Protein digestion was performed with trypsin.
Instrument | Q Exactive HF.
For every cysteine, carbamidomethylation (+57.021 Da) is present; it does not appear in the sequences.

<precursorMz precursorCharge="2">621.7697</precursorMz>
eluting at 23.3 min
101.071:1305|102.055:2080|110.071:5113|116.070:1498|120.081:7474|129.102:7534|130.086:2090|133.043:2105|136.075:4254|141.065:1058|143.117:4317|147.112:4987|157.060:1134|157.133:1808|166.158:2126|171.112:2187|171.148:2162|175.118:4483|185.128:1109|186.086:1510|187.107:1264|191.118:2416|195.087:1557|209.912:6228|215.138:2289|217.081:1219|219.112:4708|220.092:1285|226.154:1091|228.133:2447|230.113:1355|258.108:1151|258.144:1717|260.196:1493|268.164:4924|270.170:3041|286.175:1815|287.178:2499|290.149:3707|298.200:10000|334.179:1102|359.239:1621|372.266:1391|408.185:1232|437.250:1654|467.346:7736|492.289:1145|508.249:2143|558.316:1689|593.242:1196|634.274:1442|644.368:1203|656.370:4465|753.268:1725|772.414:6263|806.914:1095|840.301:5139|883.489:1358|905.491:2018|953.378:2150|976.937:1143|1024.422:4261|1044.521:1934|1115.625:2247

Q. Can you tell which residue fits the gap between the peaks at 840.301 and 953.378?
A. With a residue mass of 113.084, leucine or isoleucine (L/I) matches the gap of 113.077.

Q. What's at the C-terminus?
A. Lysine, K.

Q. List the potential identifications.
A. {"FAAISCSDDEK": 0.99}

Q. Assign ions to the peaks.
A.
129.102 y_1-H2O
120.081 imm(F)
840.301 y_7
147.112 y_1
219.112 b_2
1024.422 y_9
290.149 b_3
191.118 a_2
953.378 y_8
133.043 imm(C(cam))
130.086 y_1-NH3
102.055 imm(E)
753.268 y_6
258.144 y_2-H2O
593.242 y_5

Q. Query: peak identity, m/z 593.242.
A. m/z 593.242 is y_5: the last 5 residues (SDDEK), charge 1+.

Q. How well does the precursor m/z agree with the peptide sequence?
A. Computed m/z 621.7690, giving +1.1 ppm error.

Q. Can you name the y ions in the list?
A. y1, y5, y6, y7, y8 and y9.